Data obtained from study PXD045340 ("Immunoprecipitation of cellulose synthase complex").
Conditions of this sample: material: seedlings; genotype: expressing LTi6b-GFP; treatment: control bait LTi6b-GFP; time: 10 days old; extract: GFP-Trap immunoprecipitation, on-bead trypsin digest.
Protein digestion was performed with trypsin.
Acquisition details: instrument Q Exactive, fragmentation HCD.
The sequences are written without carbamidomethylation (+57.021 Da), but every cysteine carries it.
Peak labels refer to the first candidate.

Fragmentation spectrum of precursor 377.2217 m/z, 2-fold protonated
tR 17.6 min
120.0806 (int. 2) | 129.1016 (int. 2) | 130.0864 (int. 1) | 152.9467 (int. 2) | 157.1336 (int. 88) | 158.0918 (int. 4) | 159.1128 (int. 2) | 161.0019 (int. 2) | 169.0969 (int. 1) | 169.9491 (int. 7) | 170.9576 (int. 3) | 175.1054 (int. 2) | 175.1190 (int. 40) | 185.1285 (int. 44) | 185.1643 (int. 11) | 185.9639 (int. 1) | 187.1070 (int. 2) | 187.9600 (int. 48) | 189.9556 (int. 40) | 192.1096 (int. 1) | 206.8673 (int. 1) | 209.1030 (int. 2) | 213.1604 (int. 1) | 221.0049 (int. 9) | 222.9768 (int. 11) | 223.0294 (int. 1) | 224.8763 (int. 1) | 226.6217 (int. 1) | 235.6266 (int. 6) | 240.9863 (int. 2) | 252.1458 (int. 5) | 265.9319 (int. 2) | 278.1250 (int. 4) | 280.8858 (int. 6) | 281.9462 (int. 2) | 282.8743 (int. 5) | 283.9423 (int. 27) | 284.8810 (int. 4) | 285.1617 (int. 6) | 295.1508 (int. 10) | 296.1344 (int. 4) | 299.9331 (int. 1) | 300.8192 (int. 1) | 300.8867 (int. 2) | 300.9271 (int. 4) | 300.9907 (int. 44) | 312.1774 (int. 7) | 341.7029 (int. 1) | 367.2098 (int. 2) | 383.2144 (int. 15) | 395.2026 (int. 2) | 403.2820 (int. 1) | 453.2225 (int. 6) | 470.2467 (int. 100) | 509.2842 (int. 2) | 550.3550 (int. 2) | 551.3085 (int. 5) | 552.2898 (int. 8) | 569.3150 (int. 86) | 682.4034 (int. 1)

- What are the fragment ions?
  a2: 157.1336
y1-NH3: 158.0918
internal VS-CO: 159.1128
internal VS-H2O: 169.0969
y1: 175.1190
b2: 185.1285
internal LV-CO: 185.1643
internal VS: 187.1070
internal AH: 209.1030
internal LV: 213.1604
y4-H2O^2: 226.6217
y4^2: 235.6266
internal SAH-H2O: 278.1250
y5^2: 285.1617
y2-NH3: 295.1508
internal SAH: 296.1344
y2: 312.1774
y6^2: 341.7029
y3: 383.2144
internal VSAH: 395.2026
y4-NH3: 453.2225
y4: 470.2467
y5-H2O: 551.3085
y5-NH3: 552.2898
y5: 569.3150
y6: 682.4034

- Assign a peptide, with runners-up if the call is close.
  1) ALVSAHR [confident]

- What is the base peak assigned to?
  That peak, m/z 470.2467, is y4: the last 4 residues (SAHR), charge 1+.

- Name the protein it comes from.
  Large ribosomal subunit protein bL20c (rpl20, P56794), residues 42 to 48.

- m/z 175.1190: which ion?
  The ion at m/z 175.1190 is y1, corresponding to the last residue (R), charge 1+.

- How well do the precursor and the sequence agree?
  Theoretical m/z = 377.2219, thus error = -0.6 ppm.